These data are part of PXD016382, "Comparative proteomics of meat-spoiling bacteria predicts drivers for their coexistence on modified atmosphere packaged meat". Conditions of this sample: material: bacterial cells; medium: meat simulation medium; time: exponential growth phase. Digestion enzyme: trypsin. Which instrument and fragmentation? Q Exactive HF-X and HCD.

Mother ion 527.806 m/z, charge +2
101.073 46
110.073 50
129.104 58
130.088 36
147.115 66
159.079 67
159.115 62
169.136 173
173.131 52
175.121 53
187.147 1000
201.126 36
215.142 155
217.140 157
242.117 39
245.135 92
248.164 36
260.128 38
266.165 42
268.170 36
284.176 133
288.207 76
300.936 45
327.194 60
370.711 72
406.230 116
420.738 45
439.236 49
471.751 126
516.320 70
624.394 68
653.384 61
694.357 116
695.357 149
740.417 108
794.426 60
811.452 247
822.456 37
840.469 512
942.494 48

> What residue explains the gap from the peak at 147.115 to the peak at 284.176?
The gap comes to 137.061. The residue that fits is histidine (H), residue mass 137.059.

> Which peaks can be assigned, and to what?
147.115 (y1); 284.176 (y2); 624.394 (y5); 840.469 (y7); 420.738 (y7(2+)); 215.142 (b2); 129.104 (y1-H2O); 130.088 (y1-NH3); 266.165 (y2-H2O); 822.456 (y7-H2O); 187.147 (a2); 173.131 (int(IS-CO)); 201.126 (int(IS)); 110.073 (immonium H)

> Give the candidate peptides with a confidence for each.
{"TISELNIHK": "secure"}

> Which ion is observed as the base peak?
m/z 187.147 is due to a2, that is, the first 2 residues (TI), charge 1+, minus CO.

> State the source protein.
TrkA family potassium uptake protein (KII88_00270, A0AB35FVY4, Leuconostoc gelidum), residues 163 to 171 (not unique: other genes encoding it, 1).